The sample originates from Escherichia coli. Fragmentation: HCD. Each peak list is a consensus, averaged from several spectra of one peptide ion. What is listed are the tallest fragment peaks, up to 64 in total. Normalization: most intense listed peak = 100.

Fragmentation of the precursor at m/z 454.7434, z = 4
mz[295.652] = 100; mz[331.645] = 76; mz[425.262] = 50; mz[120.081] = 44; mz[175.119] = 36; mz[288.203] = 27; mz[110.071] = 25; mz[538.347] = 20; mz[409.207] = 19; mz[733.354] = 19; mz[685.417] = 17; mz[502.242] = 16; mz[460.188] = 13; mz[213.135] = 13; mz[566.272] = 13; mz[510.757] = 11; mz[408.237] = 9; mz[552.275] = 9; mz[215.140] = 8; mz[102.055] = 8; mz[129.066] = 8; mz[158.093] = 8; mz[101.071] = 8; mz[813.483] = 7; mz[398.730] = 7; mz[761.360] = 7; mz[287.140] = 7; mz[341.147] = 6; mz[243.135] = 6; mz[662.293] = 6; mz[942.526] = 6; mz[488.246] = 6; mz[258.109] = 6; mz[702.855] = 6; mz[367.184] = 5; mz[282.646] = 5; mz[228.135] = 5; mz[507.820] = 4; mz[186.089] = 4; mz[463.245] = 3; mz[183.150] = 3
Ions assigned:
mz,ion
101.07,Imm-Q
102.06,Imm-E
110.07,Imm-H
120.08,Imm-F
158.09,y1-NH3
175.12,y1
186.09,int. NA
213.14,y3++
215.14,int. LE-CO
228.14,b2
243.14,int. LE
258.11,int. EQ
288.20,y2
398.73,y6-NH3++
408.24,y3-NH3
425.26,y3
463.25,y7-NH3++
538.35,y4
662.29,b6
685.42,y5
702.86,y11++
761.36,b7
942.53,y7
Top candidate: LNALPDVLEQFIHLR with a potassium ion in place of a proton (+37.956 Da) (unlocalised)
Confidence: very high, 99%
Other candidates: none in contention
Protein: ATP synthase subunit delta (atpH, P0ABA4)
Position in protein: 86-100
Protein's organism: Escherichia coli